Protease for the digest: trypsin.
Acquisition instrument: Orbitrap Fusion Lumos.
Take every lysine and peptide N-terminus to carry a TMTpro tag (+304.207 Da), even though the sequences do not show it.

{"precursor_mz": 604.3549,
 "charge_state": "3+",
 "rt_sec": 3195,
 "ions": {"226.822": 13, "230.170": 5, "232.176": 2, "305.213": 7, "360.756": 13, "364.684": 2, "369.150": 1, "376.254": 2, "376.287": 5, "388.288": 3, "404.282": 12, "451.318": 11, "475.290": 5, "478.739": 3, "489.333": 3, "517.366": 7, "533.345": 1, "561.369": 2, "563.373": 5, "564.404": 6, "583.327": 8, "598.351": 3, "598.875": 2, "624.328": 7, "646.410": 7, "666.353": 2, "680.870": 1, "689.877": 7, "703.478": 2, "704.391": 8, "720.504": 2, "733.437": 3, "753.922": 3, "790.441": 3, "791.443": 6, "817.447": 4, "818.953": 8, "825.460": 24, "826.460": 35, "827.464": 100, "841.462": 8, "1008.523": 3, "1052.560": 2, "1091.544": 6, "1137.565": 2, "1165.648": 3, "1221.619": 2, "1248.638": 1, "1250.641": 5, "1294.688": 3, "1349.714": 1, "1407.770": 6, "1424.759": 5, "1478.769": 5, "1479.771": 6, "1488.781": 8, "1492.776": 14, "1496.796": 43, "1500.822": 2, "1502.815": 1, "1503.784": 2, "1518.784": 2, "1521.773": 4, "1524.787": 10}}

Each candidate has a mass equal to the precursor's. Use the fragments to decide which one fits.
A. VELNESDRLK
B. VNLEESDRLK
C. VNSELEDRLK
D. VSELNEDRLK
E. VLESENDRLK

VLESENDRLK (E).

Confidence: 99%
Explained peaks: y3 2+ (360.756), b1 (404.282), y1 (451.318), y7 2+ (583.327), y9 2+ (704.391), tag ion (305.213), b3 (646.410), b8 2+ (624.328), b2 (517.366), y2 (564.404), y9 (1407.770), b7 (1091.544), a1 (376.287), y5 2+ (475.290), b4 (733.437), parent-H2O 3+ (598.351), y7 (1165.648), y8 (1294.688), y3 (720.504), y3-NH3 (703.478), b9 2+ (680.870)